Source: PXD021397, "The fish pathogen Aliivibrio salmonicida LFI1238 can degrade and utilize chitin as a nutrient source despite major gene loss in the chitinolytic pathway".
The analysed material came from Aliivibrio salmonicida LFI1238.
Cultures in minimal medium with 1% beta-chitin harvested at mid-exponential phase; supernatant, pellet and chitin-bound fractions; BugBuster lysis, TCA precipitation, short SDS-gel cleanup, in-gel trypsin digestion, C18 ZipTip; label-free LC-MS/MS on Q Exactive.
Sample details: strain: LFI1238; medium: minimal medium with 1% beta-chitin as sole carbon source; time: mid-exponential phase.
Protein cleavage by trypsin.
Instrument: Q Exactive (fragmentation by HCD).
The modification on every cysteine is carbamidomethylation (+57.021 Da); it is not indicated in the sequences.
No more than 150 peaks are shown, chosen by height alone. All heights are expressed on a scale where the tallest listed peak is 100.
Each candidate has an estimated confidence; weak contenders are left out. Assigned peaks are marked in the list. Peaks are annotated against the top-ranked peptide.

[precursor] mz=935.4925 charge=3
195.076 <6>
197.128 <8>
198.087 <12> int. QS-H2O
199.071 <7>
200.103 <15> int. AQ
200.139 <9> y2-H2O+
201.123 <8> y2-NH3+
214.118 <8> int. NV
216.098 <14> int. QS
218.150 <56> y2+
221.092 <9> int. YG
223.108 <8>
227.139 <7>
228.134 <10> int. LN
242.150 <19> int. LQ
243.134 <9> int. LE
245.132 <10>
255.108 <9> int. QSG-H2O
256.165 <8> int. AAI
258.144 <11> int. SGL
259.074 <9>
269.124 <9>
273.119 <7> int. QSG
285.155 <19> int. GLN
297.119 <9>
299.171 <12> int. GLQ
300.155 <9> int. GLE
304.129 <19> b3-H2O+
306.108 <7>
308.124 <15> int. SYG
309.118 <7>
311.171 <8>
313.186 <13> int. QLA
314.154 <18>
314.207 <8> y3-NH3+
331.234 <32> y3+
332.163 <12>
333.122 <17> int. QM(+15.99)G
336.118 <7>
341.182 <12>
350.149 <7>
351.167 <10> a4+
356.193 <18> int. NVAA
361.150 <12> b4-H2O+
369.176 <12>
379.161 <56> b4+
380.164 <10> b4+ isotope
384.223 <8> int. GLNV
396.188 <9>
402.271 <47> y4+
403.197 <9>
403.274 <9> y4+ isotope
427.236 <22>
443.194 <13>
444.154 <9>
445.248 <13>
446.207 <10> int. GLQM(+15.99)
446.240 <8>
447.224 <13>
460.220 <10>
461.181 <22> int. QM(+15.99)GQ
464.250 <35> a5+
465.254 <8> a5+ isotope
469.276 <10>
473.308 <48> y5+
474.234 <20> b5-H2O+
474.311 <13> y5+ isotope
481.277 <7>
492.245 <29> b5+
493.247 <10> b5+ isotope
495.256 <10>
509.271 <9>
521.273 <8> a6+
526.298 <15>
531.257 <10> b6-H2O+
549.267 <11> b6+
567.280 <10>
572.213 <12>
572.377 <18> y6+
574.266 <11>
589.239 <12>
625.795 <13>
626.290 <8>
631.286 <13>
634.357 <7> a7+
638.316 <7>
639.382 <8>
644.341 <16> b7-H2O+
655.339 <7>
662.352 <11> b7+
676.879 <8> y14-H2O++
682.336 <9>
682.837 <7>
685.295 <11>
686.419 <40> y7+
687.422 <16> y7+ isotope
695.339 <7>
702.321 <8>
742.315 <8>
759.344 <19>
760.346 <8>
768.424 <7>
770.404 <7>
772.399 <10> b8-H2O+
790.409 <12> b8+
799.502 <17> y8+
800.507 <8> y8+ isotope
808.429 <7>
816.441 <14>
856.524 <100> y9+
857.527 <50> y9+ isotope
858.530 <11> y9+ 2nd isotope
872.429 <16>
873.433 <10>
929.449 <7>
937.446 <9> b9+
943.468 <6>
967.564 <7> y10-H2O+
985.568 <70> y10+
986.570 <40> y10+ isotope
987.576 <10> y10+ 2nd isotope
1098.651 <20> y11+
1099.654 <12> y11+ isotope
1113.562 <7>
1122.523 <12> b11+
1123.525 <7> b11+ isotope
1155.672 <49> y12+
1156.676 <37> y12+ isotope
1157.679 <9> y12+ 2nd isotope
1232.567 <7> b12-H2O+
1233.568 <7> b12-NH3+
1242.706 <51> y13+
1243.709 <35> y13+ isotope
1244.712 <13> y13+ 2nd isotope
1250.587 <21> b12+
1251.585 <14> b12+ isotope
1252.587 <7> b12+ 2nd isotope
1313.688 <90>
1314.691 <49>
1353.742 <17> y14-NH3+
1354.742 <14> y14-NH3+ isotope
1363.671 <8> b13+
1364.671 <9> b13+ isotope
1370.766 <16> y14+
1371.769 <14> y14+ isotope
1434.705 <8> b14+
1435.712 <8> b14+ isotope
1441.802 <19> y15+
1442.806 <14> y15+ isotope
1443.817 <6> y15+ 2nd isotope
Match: ASYGIGLQM(+15.99)GQQLAQSGLEGLNVAAIAK (secure, 99%)
Modified residues: oxidation on M9
Chemical formula: C121H202N34O40S
Share of listed intensity explained: 70%
Bond coverage: 22 of 27
Source protein: Peptidyl-prolyl cis-trans isomerase (fklB, B6ELM8)
Position in protein: 13-40
Species: Aliivibrio salmonicida
Observed mass: 2803.456 Da
Order not shown by the fragments: A1-G4, G10-Q11, A27-K28